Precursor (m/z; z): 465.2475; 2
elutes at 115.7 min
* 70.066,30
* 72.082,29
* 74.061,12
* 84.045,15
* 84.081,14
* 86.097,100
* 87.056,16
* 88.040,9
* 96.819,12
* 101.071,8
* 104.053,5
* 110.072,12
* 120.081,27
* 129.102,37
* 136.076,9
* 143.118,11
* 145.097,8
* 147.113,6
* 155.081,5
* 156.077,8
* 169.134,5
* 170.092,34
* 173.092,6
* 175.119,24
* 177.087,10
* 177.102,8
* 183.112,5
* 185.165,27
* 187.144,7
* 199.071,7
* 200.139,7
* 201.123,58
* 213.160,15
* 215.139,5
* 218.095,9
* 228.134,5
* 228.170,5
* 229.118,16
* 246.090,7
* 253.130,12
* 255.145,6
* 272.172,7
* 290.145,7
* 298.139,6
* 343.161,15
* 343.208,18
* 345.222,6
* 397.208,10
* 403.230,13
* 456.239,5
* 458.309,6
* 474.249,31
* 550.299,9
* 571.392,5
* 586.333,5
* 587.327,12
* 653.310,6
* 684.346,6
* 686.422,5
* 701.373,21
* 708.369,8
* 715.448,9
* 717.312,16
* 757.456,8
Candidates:
  DLNLMAPR (99%)
PTMs: none; Elemental formula: C39H68N12O12S; Theoretical neutral mass: 928.4800 Da; Share of listed intensity explained: 44%; Backbone bonds with an ion: 6 of 7; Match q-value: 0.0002; Measured neutral mass: 928.480 Da
Peak annotations: 70.07 immonium P, 86.10 immonium L/I, 87.06 immonium N, 88.04 a1, 104.05 immonium M, 175.12 y1, 200.14 internal LN-CO, 201.12 a2, 228.13 internal LN, 229.12 b2, 255.15 y2-NH3, 272.17 y2, 343.16 b3, 343.21 y3, 456.24 y4-H2O, 474.25 y4, 587.33 y5, 684.35 y6-NH3, 701.37 y6

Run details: Recorded for this sample: organism: Synechococcus; treatment: uninfected. Enzyme used for proteolysis: trypsin. Recorded with HCD fragmentation (instrument: Q Exactive).